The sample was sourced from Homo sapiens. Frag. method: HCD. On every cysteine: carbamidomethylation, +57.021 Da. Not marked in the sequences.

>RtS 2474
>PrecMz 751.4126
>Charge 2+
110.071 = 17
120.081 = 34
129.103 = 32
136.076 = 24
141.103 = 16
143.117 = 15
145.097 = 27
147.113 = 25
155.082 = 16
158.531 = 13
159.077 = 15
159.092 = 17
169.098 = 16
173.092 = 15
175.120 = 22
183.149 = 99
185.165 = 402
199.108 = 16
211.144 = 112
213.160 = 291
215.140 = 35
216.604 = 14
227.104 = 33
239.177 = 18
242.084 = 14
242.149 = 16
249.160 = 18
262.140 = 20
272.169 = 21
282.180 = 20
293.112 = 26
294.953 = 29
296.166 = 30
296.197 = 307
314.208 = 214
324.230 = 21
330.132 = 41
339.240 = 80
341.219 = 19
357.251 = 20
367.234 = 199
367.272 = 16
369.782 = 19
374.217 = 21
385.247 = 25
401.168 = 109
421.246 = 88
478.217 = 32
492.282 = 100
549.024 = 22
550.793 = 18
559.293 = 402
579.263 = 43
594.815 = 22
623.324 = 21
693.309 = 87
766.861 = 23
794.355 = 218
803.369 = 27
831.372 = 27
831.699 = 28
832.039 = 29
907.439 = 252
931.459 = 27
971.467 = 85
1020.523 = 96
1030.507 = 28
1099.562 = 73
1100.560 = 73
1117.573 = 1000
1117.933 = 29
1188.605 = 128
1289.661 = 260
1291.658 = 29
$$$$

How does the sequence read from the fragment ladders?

The precursor at m/z 751.4126 with charge 2+ has a neutral mass of 1500.811 Da.

y series from the C-terminal end, starting value H2O + H+ (19.018):
y1 147.113: +128.095 = K
y2 262.140: +115.027 = D
y4 478.217: +216.077 = a gap consistent with D + T, or E + S
y5 579.263: +101.046 = T
y6 693.309: +114.046 = N
y7 794.355: +101.046 = T
y8 907.439: +113.084 = L/I
y9 1020.523: +113.084 = L/I
y10 1117.573: +97.050 = P
y11 1188.605: +71.032 = A
y12 1289.661: +101.056 = T
What remains between the final y ion and the whole peptide (MH+)? 212.16 = a gap consistent with L/I + V

b series, N-terminal residue first, counted from a proton (1.007):
b2 213.160: +212.153 = a gap consistent with L/I + V
b3 314.208: +101.048 = T
b4 385.247: +71.039 = A

That gives {212.153}TAPLLTNT{216.077}DK; these steps do not settle the rest. Leu and Ile weigh the same, so both are written L.

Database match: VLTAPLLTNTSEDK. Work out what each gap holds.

212.153 Da is VL, whose residues add up to 212.152.
216.077 Da is SE, whose residues add up to 216.075.
Total: 1500.804 Da calculated, 1500.811 Da from the precursor.

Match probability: 0.99
Peaks accounted for: 1117.573 (y10) | 185.165 (a2) | 559.293 (y10^2) | 296.197 (b3-H2O) | 213.160 (b2) | 1289.661 (y12) | 907.439 (y8) | 794.355 (y7) | 314.208 (b3) | 367.234 (b4-H2O) | 1188.605 (y11) | 211.144 (int. PL) | 183.149 (int. PL-CO) | 1020.523 (y9) | 693.309 (y6) | 1099.562 (y10-H2O) | 1100.560 (y10-NH3) | 579.263 (y5) | 215.140 (int. LT) | 129.103 (y1-H2O) | 478.217 (y4) | 145.097 (int. TA-CO) | 147.113 (y1) | 385.247 (b4) | 594.815 (y11^2) | 324.230 (int. PLL) | 282.180 (int. APL) | 262.140 (y2) | 357.251 (a4) | 169.098 (int. AP) | 141.103 (int. AP-CO) | 155.082 (int. TA-H2O) | 173.092 (int. TA)